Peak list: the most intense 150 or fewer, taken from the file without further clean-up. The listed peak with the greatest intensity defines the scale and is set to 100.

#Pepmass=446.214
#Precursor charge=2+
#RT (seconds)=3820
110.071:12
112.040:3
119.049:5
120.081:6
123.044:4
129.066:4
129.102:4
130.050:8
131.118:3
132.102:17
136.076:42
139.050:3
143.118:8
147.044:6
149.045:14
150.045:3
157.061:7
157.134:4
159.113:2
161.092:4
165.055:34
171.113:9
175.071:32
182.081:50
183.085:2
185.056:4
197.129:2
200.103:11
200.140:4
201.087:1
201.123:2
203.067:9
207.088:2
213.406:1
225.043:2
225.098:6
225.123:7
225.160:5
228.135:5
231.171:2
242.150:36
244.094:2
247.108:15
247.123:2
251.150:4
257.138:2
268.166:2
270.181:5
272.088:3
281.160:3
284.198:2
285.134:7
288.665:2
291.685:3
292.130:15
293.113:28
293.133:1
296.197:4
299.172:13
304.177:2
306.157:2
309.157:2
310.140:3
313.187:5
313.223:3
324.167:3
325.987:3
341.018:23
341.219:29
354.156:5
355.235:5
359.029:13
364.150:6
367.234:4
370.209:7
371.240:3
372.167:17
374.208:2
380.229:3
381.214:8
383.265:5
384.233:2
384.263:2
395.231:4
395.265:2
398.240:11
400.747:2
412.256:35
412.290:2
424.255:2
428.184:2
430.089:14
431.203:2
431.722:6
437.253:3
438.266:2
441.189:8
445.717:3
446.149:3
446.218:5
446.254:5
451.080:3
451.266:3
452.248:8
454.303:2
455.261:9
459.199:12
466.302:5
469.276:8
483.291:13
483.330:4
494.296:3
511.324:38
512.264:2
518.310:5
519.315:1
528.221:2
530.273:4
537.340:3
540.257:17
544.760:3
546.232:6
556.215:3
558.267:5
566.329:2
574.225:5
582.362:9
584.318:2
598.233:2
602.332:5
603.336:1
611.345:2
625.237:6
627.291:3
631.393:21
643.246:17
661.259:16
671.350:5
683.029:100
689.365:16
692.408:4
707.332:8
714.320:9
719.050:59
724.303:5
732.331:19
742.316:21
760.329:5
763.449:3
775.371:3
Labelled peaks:
132.102 → y1+ +L
231.171 → y2+ +V
455.261 → y4+ +HS
228.135 → y4++
602.332 → y5+ +F
689.365 → y6+ +S
203.067 → b2+ +DS
574.225 → b5+ +SFH
661.259 → b6+ +S
760.329 → b7+ +V
437.253 → y4-H2O+
584.318 → y5-H2O+
671.350 → y6-H2O+
185.056 → b2-H2O+
272.088 → b3-H2O+
556.215 → b5-H2O+
643.246 → b6-H2O+
742.316 → b7-H2O+
175.071 → a2+
546.232 → a5+
732.331 → a7+
446.218 → p++
110.071 → imm. H
120.081 → imm. F
603.336 → y5+ 13C
Top candidate: DSSFHSVL (confident, 99%)
Theoretical neutral mass: 890.4134 Da
Intensity explained: 18%
Bonds covered: 6 of 7
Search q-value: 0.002
From protein: KAT8 regulatory NSL complex subunit 1-like protein (KANSL1L, A0AUZ9)
Protein positions: 629-636
Taxon: Homo sapiens
Neutral mass: 890.413 Da
Residues whose order the peaks leave open: D1-S2

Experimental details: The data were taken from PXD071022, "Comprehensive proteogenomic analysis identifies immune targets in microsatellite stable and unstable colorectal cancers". Sample from Homo sapiens. Recorded for this sample: material: primary tumor tissue (colon); clinical group: colorectal adenocarcinoma; extract: HLA class I peptides (W6/32 immunoprecipitation). Take into account that no protease digestion was applied to these peptides. Data acquired on Orbitrap Ascend.